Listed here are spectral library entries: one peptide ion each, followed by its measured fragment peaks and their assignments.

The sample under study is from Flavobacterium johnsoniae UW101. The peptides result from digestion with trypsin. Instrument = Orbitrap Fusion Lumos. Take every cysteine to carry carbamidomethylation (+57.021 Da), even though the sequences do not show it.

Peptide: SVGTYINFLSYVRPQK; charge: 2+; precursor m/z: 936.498
159.0756	5	internal-GT
159.1120	33	a2
187.1069	22	b2
226.1176	9	b3-H2O
234.1230	4	internal-NF-CO
237.1225	7	internal-TY-CO
240.1335	4	?
244.1283	13	b3
249.1589	10	internal-YI-CO
258.1438	3	y2-NH3
262.1177	5	internal-NF
265.1170	4	internal-TY
276.1331	4	?
277.1537	10	internal-YI
300.1545	3	?
304.1281	22	internal-GTY-H2O
305.1488	7	?
309.1546	8	?
322.1385	6	internal-GTY
327.1651	20	b4-H2O
345.1753	11	b4
372.2226	18	y3
375.2011	10	internal-INF
391.1599	5	?
391.1966	6	internal-YIN
444.2219	4	?
445.2066	7	?
462.2331	11	internal-NFLS
472.2170	12	?
480.2429	5	a5
490.2279	13	b5-H2O
506.2695	4	internal-SYVR
508.2374	4	b5
511.2962	6	y4-NH3
528.3230	16	y4
585.2992	3	?
603.3115	4	b6-H2O
619.3529	5	?
627.3909	13	y5
662.3593	4	?
749.3909	12	?
790.4525	18	y6
860.4592	6	y7-NH3
862.4726	11	?
877.4838	65	y7
880.4633	6	?
973.5444	4	y8-NH3
990.5665	57	y8
1009.5400	9	?
1120.6113	5	y9-NH3
1123.5822	21	?
1137.6339	44	y9
1234.6501	19	y10-NH3
1236.6620	12	?
1251.6750	100	y10
1262.6431	6	?
1347.7328	7	y11-NH3
1364.7582	41	y11
1375.7292	4	?
1399.7289	3	?
1527.8180	15	y12
1528.8209	17	y12 iso1
1685.8899	8	y14
1686.8892	10	y14 iso1
Certainty: very high

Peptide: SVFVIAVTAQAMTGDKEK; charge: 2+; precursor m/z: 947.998
159.1116	18	a2
185.1273	4	internal-IA
187.1063	33	b2
213.1584	7	internal-VI
219.1476	21	internal-VF-CO
240.1322	3	?
247.1425	21	internal-VF
258.1435	4	y2-H2O
271.1382	4	internal-AQA
276.1537	5	y2
284.1952	7	internal-VIA
289.1529	16	?
301.1490	5	internal-TAQ
316.1640	8	b3-H2O
334.1741	100	b3
339.2018	4	?
346.2113	3	internal-VFV
360.2262	9	internal-FVI
372.1859	7	internal-TAQA
386.2396	4	y3-H2O
402.1958	5	internal-TGDK
403.2699	4	?
404.2479	15	y3
405.2140	4	?
405.2473	15	a4
415.2311	12	b4-H2O
416.2856	4	?
429.2461	5	?
431.2621	6	internal-FVIA
433.2421	46	b4
486.2688	7	?
500.2836	6	?
504.2792	7	?
518.2919	4	?
518.3307	3	a5
519.2733	5	y4
528.3149	10	b5-H2O
531.2383	4	?
546.3262	9	b5
576.2949	18	y5
589.2584	5	?
589.3672	4	a6
599.3506	10	b6-H2O
617.3625	8	b6
677.3424	27	y6
733.3167	4	?
808.3814	23	y7
879.4178	24	y8
989.4661	4	y9-H2O
990.4512	14	y9-NH3
1007.4789	12	y9
1033.4552	7	?
1078.5135	33	y10
1132.5212	4	?
1161.5461	4	y11-H2O
1162.5398	4	y11-NH3
1179.5588	66	y11
1203.5547	7	?
1261.6105	5	y12-NH3
1278.6256	40	y12
1331.6460	5	y13-H2O
1349.6619	56	y13
1462.7451	28	y14
1561.8042	5	y15
Certainty: very high

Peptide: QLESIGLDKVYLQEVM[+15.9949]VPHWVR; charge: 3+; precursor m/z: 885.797
158.0913	10	y1-NH3
162.0904	9	?
169.1324	8	?
175.1179	21	y1
196.1433	6	?
197.1273	21	?
214.1538	18	a2
225.1225	8	b2-NH3
232.1388	6	?
235.1176	7	?
242.1488	8	b2
275.1741	37	?
303.1445	8	?
303.1694	10	?
316.1604	10	?
333.1868	27	?
371.1910	10	b3
423.1866	7	?
442.2431	16	?
459.2693	32	?
513.3014	7	?
533.2655	66	?
619.3260	6	?
638.3643	6	?
694.3747	47	y5
725.8566	6	?
734.3707	6	?
793.4426	15	y6
803.4605	5	?
804.3791	8	?
805.3835	10	?
863.4393	7	?
876.4661	20	?
940.4775	10	y7
966.5208	7	b9-H2O
967.4401	8	?
968.4447	14	?
975.5458	8	y8-CH4SO
1022.5370	6	?
1023.5429	8	?
1039.5452	7	y8
1066.5724	7	b10-NH3
1094.6146	8	?
1104.5873	12	y9-CH4SO
1114.5095	12	?
1115.5137	20	?
1165.6487	7	?
1168.5875	10	y9
1214.5822	8	?
1232.6447	13	y10-CH4SO
1236.6293	25	?
1237.6370	64	?
1293.6213	6	?
1296.6390	6	y10
1308.6758	6	?
1310.6311	31	?
1311.6321	100	?
1345.7269	11	y11-CH4SO
1409.7220	22	y11
1437.7153	17	?
1450.7119	11	?
1508.7882	11	y12-CH4SO
1572.7751	8	?
1613.7900	10	?
Certainty: very high

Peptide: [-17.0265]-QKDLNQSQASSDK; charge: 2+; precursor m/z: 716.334
129.1014	57	y1-H2O
140.0225	23	?
147.1116	41	y1
148.2284	25	?
177.5248	24	?
183.7686	22	?
187.7355	26	?
220.7357	23	?
224.3903	26	?
240.1328	53	b2
251.2655	24	?
256.6560	25	?
262.1378	36	y2
265.8525	28	?
275.7541	23	?
298.7827	28	?
337.1490	29	b3-H2O
349.1704	31	y3
355.1598	91	b3
436.2024	43	y4
461.0728	29	?
468.2431	67	b4
489.8987	32	?
507.2395	51	y5
560.2292	29	?
646.8762	29	?
707.8279	34	prec-NH3++
710.3441	40	b6
722.3289	100	y7
787.5444	28	?
850.3854	57	y8
882.3711	32	?
964.4273	49	y9
Certainty: very high